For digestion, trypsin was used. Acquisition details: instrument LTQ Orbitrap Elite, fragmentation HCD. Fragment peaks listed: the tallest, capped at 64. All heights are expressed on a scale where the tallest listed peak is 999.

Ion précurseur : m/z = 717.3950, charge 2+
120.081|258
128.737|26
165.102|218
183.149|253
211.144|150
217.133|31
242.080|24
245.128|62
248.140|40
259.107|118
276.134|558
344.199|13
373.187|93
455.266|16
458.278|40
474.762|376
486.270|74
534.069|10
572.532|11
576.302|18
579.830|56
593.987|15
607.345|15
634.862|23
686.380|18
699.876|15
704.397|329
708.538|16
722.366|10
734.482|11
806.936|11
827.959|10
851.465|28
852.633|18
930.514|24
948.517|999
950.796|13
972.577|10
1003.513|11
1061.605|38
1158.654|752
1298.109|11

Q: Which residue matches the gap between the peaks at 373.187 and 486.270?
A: The gap comes to 113.083. The residue that fits is leucine or isoleucine (L/I), residue mass 113.084.

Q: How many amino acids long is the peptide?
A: Peptide length = 12 residues.

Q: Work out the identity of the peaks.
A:
607.345  y5
704.397  y6
851.465  y7
948.517  y8
474.762  y8 2+
1061.605  y9
1158.654  y10
579.830  y10 2+
276.134  b2
373.187  b3
486.270  b4
686.380  y6-H2O
930.514  y8-H2O
259.107  b2-NH3
248.140  a2
458.278  a4
183.149  int PI-CO
211.144  int PI
217.133  int PF-CO
245.128  int PF
455.266  int PIPF
120.081  immonium F

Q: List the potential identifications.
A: FQPIPFPPLSYK 99%